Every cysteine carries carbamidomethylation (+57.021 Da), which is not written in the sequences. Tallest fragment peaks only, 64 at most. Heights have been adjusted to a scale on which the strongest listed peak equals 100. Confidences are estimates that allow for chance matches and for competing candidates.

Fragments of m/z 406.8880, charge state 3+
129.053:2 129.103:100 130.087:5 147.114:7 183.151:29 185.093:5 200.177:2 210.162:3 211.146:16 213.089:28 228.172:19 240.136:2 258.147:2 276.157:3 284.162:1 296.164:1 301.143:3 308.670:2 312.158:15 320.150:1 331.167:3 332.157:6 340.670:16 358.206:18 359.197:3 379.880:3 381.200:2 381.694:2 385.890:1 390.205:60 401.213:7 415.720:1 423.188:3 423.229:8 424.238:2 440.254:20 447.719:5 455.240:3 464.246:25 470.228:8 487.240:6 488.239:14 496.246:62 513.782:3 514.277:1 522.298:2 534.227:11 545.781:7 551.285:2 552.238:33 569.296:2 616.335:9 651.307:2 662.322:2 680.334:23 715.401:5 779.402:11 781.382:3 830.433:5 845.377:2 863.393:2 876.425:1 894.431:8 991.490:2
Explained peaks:
m/z 147.114: y1 +K
m/z 276.157: y2 +E
m/z 552.238: y4 +EM(+15.99)
m/z 680.334: y5 +K
m/z 340.670: y5^2
m/z 779.402: y6 +V
m/z 390.205: y6^2
m/z 894.431: y7 +D
m/z 447.719: y7^2
m/z 991.490: y8 +P
m/z 496.246: y8^2
m/z 331.167: y8^3
m/z 545.781: y9^2 +V
m/z 228.172: b2 +KV
m/z 440.254: b4 +PD
m/z 129.103: y1-H2O
m/z 130.087: y1-NH3
m/z 258.147: y2-H2O
m/z 359.197: y3-CH4SO
m/z 488.239: y4-CH4SO
m/z 534.227: y4-H2O
m/z 616.335: y5-CH4SO
m/z 662.322: y5-H2O
m/z 308.670: y5-CH4SO^2
m/z 332.157: y5-NH3^2
m/z 715.401: y6-CH4SO
m/z 358.206: y6-CH4SO^2
m/z 381.200: y6-H2O^2
m/z 381.694: y6-NH3^2
m/z 830.433: y7-CH4SO
m/z 876.425: y7-H2O
m/z 415.720: y7-CH4SO^2
m/z 464.246: y8-CH4SO^2
m/z 487.240: y8-H2O^2
m/z 513.782: y9-CH4SO^2
m/z 210.162: b2-H2O
m/z 211.146: b2-NH3
m/z 423.229: b4-NH3
m/z 522.298: b5-NH3
m/z 200.177: a2
m/z 401.213: precursor-NH3^3
m/z 185.093: internal PD-CO
m/z 213.089: internal PD
m/z 312.158: internal VPD
m/z 569.296: internal PDVKE
Putative peptide: KVPDVKEM(+15.99)EK - 99%
Molecular formula: C52H91N13O18S; Theoretical neutral mass: 1217.6326 Da; Bonds covered: 8 of 9; Species: Homo sapiens; Precursor neutral mass: 1217.642 Da; Residues whose order the peaks leave open: E7-M8

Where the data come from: The sample was sourced from Homo sapiens. The peptides result from digestion with trypsin. Dissociation method: HCD.